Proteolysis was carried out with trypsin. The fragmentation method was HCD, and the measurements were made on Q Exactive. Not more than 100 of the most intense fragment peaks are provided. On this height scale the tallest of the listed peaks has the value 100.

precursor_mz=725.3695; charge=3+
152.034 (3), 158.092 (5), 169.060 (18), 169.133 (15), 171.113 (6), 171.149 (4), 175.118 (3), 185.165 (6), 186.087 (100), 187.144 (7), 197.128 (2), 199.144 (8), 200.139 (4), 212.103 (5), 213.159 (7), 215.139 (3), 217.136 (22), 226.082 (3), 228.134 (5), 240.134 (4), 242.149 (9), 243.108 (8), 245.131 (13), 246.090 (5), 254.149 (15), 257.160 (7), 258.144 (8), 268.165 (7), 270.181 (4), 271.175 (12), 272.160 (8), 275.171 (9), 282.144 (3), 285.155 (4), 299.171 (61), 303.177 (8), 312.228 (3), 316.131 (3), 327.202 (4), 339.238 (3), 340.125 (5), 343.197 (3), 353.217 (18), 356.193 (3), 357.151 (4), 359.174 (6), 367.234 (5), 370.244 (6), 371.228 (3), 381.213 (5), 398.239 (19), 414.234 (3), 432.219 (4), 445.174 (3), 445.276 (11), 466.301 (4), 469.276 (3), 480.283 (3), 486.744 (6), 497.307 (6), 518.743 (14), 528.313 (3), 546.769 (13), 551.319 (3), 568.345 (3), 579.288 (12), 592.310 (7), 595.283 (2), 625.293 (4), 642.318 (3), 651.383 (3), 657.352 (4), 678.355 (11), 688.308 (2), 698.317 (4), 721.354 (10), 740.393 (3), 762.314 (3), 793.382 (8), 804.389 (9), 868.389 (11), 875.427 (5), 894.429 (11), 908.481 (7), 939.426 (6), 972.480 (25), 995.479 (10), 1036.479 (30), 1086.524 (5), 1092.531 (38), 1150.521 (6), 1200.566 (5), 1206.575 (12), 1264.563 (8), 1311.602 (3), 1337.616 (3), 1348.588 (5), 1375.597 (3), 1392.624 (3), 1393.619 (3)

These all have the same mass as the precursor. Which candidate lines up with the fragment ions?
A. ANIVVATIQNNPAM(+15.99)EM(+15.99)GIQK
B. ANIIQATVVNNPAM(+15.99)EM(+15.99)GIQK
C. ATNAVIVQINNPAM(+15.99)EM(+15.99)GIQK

Option A. How many b and y ions match? 16 for A, 12 for B and 10 for C.

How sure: confident
Interpreted peaks: {"a2": 158.092, "b2-NH3": 169.060, "internal-VA": 171.113, "internal-VV-CO": 171.149, "internal-IV-CO": 185.165, "b2": 186.087, "internal-TI-CO": 187.144, "internal-TI-H2O": 197.128, "internal-VV": 199.144, "internal-NI-CO": 200.139, "internal-NP": 212.103, "internal-IV": 213.159, "internal-TI": 215.139, "internal-NI": 228.134, "internal-IQ": 242.149, "internal-QN": 243.108, "internal-VAT-H2O": 254.149, "y2-H2O": 257.160, "y2-NH3": 258.144, "internal-VVA": 270.181, "a3": 271.175, "internal-VAT": 272.160, "y2": 275.171, "b3-NH3": 282.144, "b3": 299.171, "internal-IVV": 312.228, "internal-PAM(+15.99)": 316.131, "internal-NIV": 327.202, "internal-TIQ": 343.197, "internal-IQN": 356.193, "internal-QNN": 357.151, "y3-H2O": 370.244, "y3-NH3": 371.228, "b4-NH3": 381.213, "b4": 398.239, "internal-ATIQ": 414.234, "internal-PAM(+15.99)E": 445.174, "y4": 445.276, "b5-NH3": 480.283, "y9-CH4SO^2+": 486.744, "b5": 497.307, "y9^2+": 518.743, "y5-CH4SO": 528.313, "b6-NH3": 551.319, "b6": 568.345, "y5": 592.310, "b7-H2O": 651.383, "y6-CH4SO": 657.352, "y12-NH3^2+": 688.308, "y6": 721.354, "y7-CH4SO": 804.389, "y7": 868.389, "y8-CH4SO": 875.427, "y8": 939.426, "y9-CH4SO": 972.480, "y9": 1036.479, "y10-CH4SO": 1086.524, "y10": 1150.521, "y11-CH4SO": 1200.566, "y11": 1264.563, "y12-NH3": 1375.597, "y12": 1392.624, "y12 isotope": 1393.619}